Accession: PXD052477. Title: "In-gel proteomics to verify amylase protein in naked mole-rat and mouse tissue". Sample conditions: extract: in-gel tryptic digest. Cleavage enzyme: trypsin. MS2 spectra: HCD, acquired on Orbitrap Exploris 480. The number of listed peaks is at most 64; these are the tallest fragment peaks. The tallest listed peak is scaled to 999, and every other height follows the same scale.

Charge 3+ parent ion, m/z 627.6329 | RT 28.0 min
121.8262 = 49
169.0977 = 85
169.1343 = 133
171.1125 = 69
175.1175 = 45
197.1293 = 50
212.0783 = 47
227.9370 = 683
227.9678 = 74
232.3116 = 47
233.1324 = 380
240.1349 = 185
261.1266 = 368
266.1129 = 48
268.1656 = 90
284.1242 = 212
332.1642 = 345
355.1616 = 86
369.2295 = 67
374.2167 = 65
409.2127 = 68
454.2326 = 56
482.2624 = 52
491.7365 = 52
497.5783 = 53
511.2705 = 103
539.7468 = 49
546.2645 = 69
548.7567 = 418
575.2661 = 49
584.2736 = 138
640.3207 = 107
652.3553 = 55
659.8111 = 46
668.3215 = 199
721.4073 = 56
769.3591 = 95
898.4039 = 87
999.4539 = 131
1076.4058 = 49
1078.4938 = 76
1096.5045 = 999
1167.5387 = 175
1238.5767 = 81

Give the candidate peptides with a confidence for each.
M[Oxidation]LAVDPAAPTEEEHAQR (confidence 99%)

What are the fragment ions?
int. PA at 169.0977 | int. AV at 171.1125 | y1 at 175.1175 | b2-CH4SO at 197.1293 | a2 at 233.1324 | int. PAA at 240.1349 | b2 at 261.1266 | b3-CH4SO at 268.1656 | int. DPA at 284.1242 | b3 at 332.1642 | int. DPAA at 355.1616 | y3 at 374.2167 | b5-CH4SO at 482.2624 | y4 at 511.2705 | y9-H2O++ at 539.7468 | b5 at 546.2645 | y9++ at 548.7567 | y10-H2O++ at 575.2661 | y10++ at 584.2736 | y5 at 640.3207 | y12-NH3++ at 659.8111 | y12++ at 668.3215 | y6 at 769.3591 | y7 at 898.4039 | y8 at 999.4539 | y9-H2O at 1078.4938 | y9 at 1096.5045 | y10 at 1167.5387 | y11 at 1238.5767

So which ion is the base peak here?
Peak m/z 1096.5045 -> y9: the last 9 residues (PTEEEHAQR), charge 1+.